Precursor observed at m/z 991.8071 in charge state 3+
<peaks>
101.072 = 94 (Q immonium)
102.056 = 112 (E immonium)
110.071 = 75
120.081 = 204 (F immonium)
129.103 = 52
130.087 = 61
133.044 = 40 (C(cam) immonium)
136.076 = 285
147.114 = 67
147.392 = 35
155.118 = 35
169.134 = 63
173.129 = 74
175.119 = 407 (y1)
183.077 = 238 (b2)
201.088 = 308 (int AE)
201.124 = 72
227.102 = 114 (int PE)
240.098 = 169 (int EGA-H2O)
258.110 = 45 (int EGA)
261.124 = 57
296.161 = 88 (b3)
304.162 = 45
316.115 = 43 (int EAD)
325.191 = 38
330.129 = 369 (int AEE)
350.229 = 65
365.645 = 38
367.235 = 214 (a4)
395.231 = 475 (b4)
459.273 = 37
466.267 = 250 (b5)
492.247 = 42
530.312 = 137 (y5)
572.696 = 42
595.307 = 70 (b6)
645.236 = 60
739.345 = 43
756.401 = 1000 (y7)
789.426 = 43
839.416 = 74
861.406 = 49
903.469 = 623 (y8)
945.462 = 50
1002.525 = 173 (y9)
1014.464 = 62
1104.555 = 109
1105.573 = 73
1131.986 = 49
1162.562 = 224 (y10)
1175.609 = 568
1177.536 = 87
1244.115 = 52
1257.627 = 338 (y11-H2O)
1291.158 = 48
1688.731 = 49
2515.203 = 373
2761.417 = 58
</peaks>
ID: (pyro)-QALVAEEADEFVNAGGNLC(cam)VFPEGALNR, fairly confident
Modifications: cyclisation to pyroglutamate on the N-terminus and carbamidomethylation on C19; Chemical formula: C129H197N35O44S; Theoretical neutral mass: 2972.3974 Da; Intensity explained: 65%; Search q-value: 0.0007; Source protein: Acyltransferase, putative (Tb03.48K5.450, Q582Q3); Protein positions: 180-207; Precursor neutral mass: 2972.399 Da; Stretches of unproven order: Q1-A2, E7-L18, P22-E23, G24-N27

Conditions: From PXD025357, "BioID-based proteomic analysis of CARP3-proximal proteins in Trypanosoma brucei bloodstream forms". The sample was prepared from Trypanosoma brucei. Recorded for this sample: material: cells; time: bloodstream form. The digestion used trypsin. Measurements were performed with Q Exactive as the instrument. Where isotope peaks gave a fragment's charge, it was converted to its singly charged m/z.